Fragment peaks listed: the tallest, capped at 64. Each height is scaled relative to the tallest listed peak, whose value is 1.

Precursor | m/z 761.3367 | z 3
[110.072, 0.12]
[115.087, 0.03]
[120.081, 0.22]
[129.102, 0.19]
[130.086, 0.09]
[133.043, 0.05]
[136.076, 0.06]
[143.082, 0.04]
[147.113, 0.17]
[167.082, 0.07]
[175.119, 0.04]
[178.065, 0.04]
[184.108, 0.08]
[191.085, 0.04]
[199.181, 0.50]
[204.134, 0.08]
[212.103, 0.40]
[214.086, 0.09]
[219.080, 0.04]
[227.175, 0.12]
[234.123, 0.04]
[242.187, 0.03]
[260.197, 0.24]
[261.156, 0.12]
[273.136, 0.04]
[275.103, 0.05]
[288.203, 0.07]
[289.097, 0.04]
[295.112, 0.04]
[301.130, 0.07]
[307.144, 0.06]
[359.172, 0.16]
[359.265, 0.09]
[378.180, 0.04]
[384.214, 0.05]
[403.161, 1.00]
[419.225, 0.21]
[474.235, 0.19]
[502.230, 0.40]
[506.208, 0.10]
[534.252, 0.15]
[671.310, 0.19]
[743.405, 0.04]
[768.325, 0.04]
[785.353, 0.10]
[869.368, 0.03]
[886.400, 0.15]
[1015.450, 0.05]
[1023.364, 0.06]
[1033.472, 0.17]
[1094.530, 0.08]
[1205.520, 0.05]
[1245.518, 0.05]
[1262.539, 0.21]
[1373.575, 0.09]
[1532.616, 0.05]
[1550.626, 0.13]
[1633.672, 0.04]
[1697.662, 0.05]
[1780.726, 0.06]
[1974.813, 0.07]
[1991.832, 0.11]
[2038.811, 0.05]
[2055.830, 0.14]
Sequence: IIPDFM(ox)C(cam)QGGDFTNHNGTGGK
How sure: 90%
Mods: oxidation on M6 and carbamidomethylation on C7
Elemental formula: C96H144N28O33S2
Explained intensity: 29%
Bond coverage: 5 of 20
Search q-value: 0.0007
Observed mass: 2280.988 Da
Residues the ladder does not order: P3-N16, G17-T18
What each peak is: H immonium = 110.072 | F immonium = 120.081 | y1-H2O = 129.102 | y1-NH3 = 130.086 | C(cam) immonium = 133.043 | y1 = 147.113 | a2 = 199.181 | y2 = 204.134 | b2 = 227.175 | y3 = 261.156 | y5 = 419.225 | y15-NH3 = 1532.616 | y19-CH4SO = 1991.832 | y19-NH3 = 2038.811 | y19 = 2055.830

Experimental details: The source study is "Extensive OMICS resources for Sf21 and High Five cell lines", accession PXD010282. The study covers Spodoptera frugiperda and Trichoplusia ni. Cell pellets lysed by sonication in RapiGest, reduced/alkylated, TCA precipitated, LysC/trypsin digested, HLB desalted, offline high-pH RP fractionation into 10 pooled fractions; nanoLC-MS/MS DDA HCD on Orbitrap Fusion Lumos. Peptides were produced with trypsin as the protease. Fragment peaks have been charge-reduced to 1+ wherever their charge could be determined.